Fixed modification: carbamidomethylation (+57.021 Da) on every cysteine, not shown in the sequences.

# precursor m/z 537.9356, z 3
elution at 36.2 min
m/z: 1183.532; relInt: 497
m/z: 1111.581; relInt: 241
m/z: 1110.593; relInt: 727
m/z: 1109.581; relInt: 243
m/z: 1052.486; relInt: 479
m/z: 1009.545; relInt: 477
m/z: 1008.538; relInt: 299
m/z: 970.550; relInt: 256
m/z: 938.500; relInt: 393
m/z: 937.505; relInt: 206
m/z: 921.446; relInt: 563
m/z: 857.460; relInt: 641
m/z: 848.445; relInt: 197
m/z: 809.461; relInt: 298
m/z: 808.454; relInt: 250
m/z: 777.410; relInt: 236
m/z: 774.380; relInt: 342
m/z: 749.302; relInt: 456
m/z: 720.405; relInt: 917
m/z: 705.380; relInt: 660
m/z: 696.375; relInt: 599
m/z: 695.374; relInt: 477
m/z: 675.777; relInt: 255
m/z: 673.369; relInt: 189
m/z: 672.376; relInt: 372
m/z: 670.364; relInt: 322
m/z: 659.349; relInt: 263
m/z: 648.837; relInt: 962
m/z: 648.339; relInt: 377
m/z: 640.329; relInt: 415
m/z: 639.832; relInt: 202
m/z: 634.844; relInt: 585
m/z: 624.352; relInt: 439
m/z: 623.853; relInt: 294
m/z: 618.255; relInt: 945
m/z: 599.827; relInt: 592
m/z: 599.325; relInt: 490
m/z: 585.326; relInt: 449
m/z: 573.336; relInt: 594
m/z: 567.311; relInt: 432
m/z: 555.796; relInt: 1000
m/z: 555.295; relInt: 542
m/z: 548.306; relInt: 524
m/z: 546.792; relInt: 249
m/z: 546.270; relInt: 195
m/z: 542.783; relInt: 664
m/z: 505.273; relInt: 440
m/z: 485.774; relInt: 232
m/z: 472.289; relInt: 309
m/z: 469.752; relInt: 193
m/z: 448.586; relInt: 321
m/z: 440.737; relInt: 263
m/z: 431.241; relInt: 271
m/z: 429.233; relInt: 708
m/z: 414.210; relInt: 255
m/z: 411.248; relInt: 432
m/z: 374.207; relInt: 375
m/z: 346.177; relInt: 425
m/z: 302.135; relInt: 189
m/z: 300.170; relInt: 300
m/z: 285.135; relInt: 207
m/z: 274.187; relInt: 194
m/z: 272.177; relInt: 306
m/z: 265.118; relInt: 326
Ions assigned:
431.241,y3 +HFK
546.270,y4 +D
659.349,y5 +I
774.380,y6 +D
921.446,y7 +F
1052.486,y8 +M
1183.532,y9 +M
414.210,y3-NH3
Likeliest peptide: TLTLMMFDIDHFK (confidence 0.90)
Elemental formula: C74H114N16O20S2; Share of listed intensity explained: 11%; Bond coverage: 7 of 12; Neutral mass: 1610.785 Da; Order not fixed by the main ion series: T1-L4, H11-K13
Further peaks fit a co-eluting peptide: SLLWTAELFHHVR, 3+, precursor 536.96. Ions: y2 274.187, y3 411.248, y4 548.306, b6 672.376, y5 695.374, y6 808.454, y7 937.505, y8 1008.538, y9 1109.581

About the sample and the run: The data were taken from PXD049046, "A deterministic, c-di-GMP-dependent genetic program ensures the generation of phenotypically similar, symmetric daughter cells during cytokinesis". Sample from Myxococcus xanthus. Sample details: material: cells; treatment: biotin 100 µM and cephalexin 35 µg/ml; time: 4 h; medium: 1% CTT liquid medium; extract: streptavidin enrichment of biotinylated proteins, on-bead tryptic digest. Enzymatic digestion was performed using trypsin. The spectra come from Orbitrap Exploris 480, and fragmentation was by HCD.